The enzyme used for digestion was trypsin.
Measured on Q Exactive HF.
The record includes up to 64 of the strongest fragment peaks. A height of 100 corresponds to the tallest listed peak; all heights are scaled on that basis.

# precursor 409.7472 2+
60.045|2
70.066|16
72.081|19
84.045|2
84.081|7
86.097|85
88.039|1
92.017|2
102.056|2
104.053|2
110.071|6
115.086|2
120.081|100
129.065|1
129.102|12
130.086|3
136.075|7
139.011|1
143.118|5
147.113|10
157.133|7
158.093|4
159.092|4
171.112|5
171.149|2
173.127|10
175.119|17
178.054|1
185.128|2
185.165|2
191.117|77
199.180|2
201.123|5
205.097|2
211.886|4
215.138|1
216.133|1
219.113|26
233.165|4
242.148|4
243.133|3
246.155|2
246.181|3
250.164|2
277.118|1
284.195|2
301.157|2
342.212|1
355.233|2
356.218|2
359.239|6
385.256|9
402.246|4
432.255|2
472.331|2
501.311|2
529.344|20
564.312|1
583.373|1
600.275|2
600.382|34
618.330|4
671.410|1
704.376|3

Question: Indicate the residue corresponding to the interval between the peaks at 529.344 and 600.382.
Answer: It works out to 71.038, which fits alanine (A) (residue mass 71.037).

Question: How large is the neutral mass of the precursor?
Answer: The neutral mass is 817.480 Da, from (m/z − 1.00728) × 2.

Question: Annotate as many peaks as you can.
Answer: 86.10 (imm L/I), 120.08 (imm F), 129.07 (internal AG), 143.12 (internal GL-CO), 157.13 (internal LA-CO), 158.09 (y1-NH3), 171.11 (internal GL), 175.12 (y1), 185.13 (internal LA), 191.12 (a2), 219.11 (b2), 242.15 (internal AGL), 246.16 (y2), 284.20 (internal GLL), 342.21 (y3-NH3), 355.23 (internal AGLL), 359.24 (y3), 529.34 (y5), 600.38 (y6)

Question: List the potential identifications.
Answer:
1) AFAGLLAR [0.99]

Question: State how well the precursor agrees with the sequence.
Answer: The computed m/z is 409.7478; the error is therefore -1.4 ppm.